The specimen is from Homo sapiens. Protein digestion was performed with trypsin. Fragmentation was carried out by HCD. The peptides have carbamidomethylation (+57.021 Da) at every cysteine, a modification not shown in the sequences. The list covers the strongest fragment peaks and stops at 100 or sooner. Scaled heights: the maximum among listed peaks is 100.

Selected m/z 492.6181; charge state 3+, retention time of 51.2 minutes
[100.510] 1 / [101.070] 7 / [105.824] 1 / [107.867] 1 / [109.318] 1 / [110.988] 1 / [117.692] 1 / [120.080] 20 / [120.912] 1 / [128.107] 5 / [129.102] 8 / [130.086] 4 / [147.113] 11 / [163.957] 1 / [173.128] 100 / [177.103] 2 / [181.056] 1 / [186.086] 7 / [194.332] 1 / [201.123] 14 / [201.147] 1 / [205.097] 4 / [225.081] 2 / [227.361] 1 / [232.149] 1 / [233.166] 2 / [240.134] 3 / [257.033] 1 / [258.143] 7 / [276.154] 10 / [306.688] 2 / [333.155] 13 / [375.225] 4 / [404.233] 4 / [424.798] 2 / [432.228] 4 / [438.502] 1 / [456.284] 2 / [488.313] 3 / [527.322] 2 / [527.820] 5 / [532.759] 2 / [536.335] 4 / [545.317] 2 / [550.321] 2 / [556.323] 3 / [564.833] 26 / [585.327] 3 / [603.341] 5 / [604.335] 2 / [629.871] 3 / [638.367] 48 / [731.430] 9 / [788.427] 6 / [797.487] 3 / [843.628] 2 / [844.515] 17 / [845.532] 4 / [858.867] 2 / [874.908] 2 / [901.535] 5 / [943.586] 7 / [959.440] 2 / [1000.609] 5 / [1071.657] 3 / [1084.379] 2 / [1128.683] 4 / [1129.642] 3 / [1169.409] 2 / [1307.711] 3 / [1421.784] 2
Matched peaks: 147.113 y1 +K, 276.154 y2 +E, 375.225 y3 +V, 488.313 y4 +I, 603.341 y5 +D, 731.430 y6 +K, 844.515 y7 +L, 943.586 y8 +V, 1071.657 y9 +Q, 1128.683 y10 +G, 564.833 y10++, 638.367 y11++ +F, 201.123 b2 +SL, 129.102 y1-H2O, 130.086 y1-NH3, 258.143 y2-H2O, 585.327 y5-H2O, 527.322 y9-H2O++, 527.820 y9-NH3++, 556.323 y10-NH3++, 173.128 a2, 177.103 int. FG-CO, 186.086 int. GQ, 205.097 int. FG, 333.155 int. FGQ, 432.228 int. FGQV, 456.284 int. VLKD, 101.070 immonium Q, 120.080 immonium F
Peptide call: SLFGQVLKDIVEK
Estimated probability: 0.99
Could also be: -
PTMs: none
Molecular formula: C68H114N16O20
Calculated mass: 1474.8395 Da
Precursor error: -4.8 ppm
Precursor neutral mass: 1474.832 Da